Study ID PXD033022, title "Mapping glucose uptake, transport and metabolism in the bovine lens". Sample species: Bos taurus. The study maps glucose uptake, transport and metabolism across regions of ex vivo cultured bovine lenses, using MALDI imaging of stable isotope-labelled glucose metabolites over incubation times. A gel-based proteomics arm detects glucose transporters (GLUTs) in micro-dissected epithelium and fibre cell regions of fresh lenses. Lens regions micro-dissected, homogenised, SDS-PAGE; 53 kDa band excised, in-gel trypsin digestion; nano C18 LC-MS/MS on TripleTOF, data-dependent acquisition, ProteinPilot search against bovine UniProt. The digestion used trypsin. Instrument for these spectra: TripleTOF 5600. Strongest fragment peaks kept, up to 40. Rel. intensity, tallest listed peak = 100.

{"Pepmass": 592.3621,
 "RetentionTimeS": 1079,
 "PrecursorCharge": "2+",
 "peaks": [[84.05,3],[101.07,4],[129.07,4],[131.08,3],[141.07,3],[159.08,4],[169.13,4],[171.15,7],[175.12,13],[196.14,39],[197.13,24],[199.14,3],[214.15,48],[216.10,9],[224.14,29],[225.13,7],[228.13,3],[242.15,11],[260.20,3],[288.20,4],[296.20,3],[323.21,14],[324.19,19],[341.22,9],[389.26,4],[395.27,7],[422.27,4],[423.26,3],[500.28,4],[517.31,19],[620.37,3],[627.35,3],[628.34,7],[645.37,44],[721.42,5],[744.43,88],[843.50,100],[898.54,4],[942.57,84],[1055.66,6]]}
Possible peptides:
#1 QLVVVQQTLR, 99%
Modifications: none
Elemental formula: C52H94N16O15
Explained intensity: 81%
Matched peaks: 843.50 (y7) | 744.43 (y6) | 942.57 (y8) | 214.15 (a2) | 645.37 (y5) | 224.14 (b2-H2O) | 324.19 (b3-NH3) | 517.31 (y4) | 323.21 (b3-H2O) | 175.12 (y1) | 242.15 (b2) | 341.22 (b3) | 171.15 (VV-CO internal) | 628.34 (y5-NH3) | 1055.66 (y9) | 422.27 (b4-H2O) | 500.28 (y4-NH3) | 288.20 (y2) | 101.07 (a1) | 389.26 (y3) | 228.13 (VQ internal) | 199.14 (VV internal) | 627.35 (y5-H2O) | 84.05 (imm. Q-NH3) | 423.26 (b4-NH3)